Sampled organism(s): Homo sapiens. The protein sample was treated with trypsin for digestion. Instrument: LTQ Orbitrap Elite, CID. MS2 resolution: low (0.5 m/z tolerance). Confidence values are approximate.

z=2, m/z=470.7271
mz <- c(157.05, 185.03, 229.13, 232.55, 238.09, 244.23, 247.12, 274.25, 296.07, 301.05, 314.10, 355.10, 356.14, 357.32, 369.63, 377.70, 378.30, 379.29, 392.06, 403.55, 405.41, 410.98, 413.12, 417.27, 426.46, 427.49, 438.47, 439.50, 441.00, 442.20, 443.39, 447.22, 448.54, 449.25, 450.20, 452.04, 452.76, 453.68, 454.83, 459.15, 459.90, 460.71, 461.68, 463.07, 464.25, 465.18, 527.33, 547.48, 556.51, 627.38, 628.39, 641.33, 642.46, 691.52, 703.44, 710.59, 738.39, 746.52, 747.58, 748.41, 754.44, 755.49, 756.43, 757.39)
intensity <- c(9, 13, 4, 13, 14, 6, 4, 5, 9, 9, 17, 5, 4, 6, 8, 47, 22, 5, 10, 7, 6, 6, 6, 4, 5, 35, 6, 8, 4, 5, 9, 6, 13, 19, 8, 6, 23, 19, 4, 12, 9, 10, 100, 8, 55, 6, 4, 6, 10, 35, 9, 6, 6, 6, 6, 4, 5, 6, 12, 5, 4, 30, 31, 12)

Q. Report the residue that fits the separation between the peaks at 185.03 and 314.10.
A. The difference is 129.07, which corresponds to glutamate (E), residue mass 129.04.

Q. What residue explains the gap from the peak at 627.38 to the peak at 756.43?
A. The peaks are 129.05 apart, matching glutamate (E) with residue mass 129.04.

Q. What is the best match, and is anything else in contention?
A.
1. SPEYPEGR[+6.0201] (prob. 0.99)

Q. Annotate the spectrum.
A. 157.05 a2, 185.03 b2, 232.55 y4++, 238.09 y2, 296.07 b3-H2O, 314.10 b3, 427.49 y7++, 447.22 y4-NH3, 459.15 b4-H2O, 461.68 parent-H2O++, 464.25 y4, 465.18 y4 isotope, 627.38 y5, 628.39 y5 isotope, 703.44 b6, 738.39 y6-H2O, 756.43 y6, 757.39 y6 isotope

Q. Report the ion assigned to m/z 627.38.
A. mz=627.38; ion=y5; description=the last 5 residues (YPEGR), charge 1+